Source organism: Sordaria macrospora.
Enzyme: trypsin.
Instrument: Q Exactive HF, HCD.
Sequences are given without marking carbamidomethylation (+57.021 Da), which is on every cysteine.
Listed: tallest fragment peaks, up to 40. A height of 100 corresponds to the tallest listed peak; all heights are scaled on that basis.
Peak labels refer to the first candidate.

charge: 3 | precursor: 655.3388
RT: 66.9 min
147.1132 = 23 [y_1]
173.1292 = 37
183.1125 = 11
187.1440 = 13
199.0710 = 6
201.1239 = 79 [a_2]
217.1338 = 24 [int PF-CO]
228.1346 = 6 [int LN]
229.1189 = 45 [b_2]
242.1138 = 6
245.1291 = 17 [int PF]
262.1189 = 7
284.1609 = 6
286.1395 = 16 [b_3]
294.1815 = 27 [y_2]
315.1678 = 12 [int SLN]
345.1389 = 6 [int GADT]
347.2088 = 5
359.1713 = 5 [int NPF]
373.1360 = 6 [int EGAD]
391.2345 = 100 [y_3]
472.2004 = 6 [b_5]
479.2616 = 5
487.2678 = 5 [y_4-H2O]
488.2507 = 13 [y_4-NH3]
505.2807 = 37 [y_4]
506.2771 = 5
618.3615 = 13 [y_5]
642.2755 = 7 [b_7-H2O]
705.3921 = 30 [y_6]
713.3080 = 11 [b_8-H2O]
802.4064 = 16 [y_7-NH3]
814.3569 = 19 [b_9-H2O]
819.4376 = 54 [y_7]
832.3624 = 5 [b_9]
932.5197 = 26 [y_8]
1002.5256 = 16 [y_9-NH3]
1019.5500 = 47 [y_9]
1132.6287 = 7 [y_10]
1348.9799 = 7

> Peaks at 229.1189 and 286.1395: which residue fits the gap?
With a residue mass of 57.0215, glycine (G) matches the gap of 57.0206.

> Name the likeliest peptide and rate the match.
* VEGADTSATLSLNSLNPFK [firm]

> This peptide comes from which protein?
Glutamine synthetase (SMACR_07837, A0A8S8ZSJ5), residues 581 to 599.